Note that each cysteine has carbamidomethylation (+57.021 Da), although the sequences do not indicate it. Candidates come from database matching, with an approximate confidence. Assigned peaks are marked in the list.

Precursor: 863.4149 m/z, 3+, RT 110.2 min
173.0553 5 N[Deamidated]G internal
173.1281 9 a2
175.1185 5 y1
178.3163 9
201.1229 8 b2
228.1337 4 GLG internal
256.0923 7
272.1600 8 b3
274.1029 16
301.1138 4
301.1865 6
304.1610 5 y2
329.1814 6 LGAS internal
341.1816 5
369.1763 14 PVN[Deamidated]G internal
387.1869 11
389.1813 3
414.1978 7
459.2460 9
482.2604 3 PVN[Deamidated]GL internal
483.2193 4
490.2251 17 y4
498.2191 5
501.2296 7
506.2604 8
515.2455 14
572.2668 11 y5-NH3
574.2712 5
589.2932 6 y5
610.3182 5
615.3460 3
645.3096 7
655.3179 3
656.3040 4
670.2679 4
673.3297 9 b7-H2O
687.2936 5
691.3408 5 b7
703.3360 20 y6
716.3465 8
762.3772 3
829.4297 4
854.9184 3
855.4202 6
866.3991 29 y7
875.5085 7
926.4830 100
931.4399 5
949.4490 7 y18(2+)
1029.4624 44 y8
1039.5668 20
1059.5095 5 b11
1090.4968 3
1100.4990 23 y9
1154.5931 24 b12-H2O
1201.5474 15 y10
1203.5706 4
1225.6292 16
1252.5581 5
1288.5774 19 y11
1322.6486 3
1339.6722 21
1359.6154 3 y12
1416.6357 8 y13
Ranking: {"TVAFNSAPVN[Deamidated]GLGASTAYYNVGEER": "95%"}
Modified residues: deamidation on N10; Chemical formula: C113H170N30O40; Monoisotopic mass: 2587.2191 Da; Precursor error: +1.5 ppm; Share of listed intensity explained: 47%; Bonds covered: 16 of 24; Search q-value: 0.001; Neutral mass: 2587.223 Da; Order taken from the database: T1-V2, F4-A7, P8-G11, G22-E23

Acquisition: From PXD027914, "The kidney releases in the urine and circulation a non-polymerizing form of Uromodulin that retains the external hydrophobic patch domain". The sample: organism: Homo sapiens; method: Orbitrap Fusion Lumos, trypsin digest, EThcD. Enzyme used for proteolysis: trypsin. Frag. method: HCD.